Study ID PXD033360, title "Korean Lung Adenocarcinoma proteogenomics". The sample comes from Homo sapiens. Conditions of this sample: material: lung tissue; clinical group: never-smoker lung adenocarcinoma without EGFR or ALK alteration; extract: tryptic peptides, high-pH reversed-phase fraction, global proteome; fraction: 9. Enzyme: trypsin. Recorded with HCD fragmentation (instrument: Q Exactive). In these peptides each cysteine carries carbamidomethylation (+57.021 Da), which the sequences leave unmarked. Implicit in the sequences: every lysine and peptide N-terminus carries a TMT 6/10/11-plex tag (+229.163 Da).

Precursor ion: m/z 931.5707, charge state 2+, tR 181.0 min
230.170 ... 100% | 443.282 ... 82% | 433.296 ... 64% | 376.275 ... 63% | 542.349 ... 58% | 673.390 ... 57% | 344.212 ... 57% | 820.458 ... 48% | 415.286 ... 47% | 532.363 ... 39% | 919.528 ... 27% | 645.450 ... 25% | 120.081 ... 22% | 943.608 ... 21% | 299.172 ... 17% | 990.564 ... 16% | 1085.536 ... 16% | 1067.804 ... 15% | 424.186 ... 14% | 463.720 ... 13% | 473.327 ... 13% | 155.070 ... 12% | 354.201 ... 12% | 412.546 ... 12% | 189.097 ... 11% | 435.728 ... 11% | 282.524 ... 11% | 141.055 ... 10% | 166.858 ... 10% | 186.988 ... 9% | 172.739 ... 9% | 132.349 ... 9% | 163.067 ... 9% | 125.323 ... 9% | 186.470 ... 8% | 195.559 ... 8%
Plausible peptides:
  NVVMFVAQVLVGK (secure)
Matched intensity: 77%
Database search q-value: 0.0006
Protein: Zinc finger CCCH-type antiviral protein 1 (ZC3HAV1, Q7Z2W4)
Position in protein: 837-849
Protein's organism: Homo sapiens
Order not fixed by the main ion series: Q8-V9
Explained peaks:
120.081	imm F
230.170	whole tag
299.172	VAQ internal
344.212	b1
376.275	y1
415.286	a2
433.296	y2
443.282	b2
532.363	y3
542.349	b3
645.450	y4
673.390	b4
820.458	b5
919.528	b6
943.608	y7
990.564	b7